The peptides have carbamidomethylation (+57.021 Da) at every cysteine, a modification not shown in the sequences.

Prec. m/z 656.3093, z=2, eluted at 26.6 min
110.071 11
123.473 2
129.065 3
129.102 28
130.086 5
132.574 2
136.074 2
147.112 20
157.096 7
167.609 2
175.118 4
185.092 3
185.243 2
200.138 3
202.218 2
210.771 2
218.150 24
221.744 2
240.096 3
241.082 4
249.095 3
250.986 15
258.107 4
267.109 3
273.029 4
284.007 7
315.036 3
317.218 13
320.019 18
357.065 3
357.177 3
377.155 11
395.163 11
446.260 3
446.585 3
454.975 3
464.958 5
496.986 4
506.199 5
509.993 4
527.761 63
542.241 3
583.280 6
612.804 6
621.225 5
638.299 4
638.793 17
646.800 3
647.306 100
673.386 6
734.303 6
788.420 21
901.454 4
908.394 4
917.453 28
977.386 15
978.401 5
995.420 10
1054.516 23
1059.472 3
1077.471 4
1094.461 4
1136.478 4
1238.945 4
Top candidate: EQHEDLNEVAK (prob. 99%)
Mods: none | Elemental formula: C54H86N16O22 | Theoretical neutral mass: 1310.6103 Da | Share of listed intensity explained: 71% | Bond coverage: 8 of 10 | Protein match: Apoptosis-inducing factor 1, mitochondrial (AIFM1, O95831) | Position in protein: 596-606 | Stretches of unproven order: E1-Q2, L6-N7
Explained peaks:
110.071 11 imm. H
123.473 2 unknown
129.065 3 unknown
129.102 28 y1-H2O
130.086 5 y1-NH3
132.574 2 unknown
136.074 2 unknown
147.112 20 y1
157.096 7 unknown
167.609 2 unknown
175.118 4 unknown
185.092 3 unknown
185.243 2 unknown
200.138 3 y2-H2O
202.218 2 unknown
210.771 2 unknown
218.150 24 y2
221.744 2 unknown
240.096 3 b2-H2O
241.082 4 b2-NH3
249.095 3 unknown
250.986 15 unknown
258.107 4 b2
267.109 3 HE internal
273.029 4 unknown
284.007 7 unknown
315.036 3 unknown
317.218 13 y3
320.019 18 unknown
357.065 3 unknown
357.177 3 LNE internal
377.155 11 b3-H2O
395.163 11 b3
446.260 3 y4
446.585 3 unknown
454.975 3 unknown
464.958 5 unknown
496.986 4 unknown
506.199 5 b4-H2O
509.993 4 unknown
527.761 63 y9 2+
542.241 3 unknown
583.280 6 y10-NH3 2+
612.804 6 unknown
621.225 5 b5-H2O
638.299 4 unknown
638.793 17 unknown
646.800 3 unknown
647.306 100 precursor-H2O 2+
673.386 6 y6
734.303 6 b6-H2O
788.420 21 y7
901.454 4 unknown
908.394 4 unknown
917.453 28 y8
977.386 15 b8-H2O
978.401 5 unknown
995.420 10 unknown
1054.516 23 y9
1059.472 3 unknown
1077.471 4 unknown
1094.461 4 b9
1136.478 4 unknown
1238.945 4 unknown

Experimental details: Species: Homo sapiens. How were the ions fragmented? By HCD.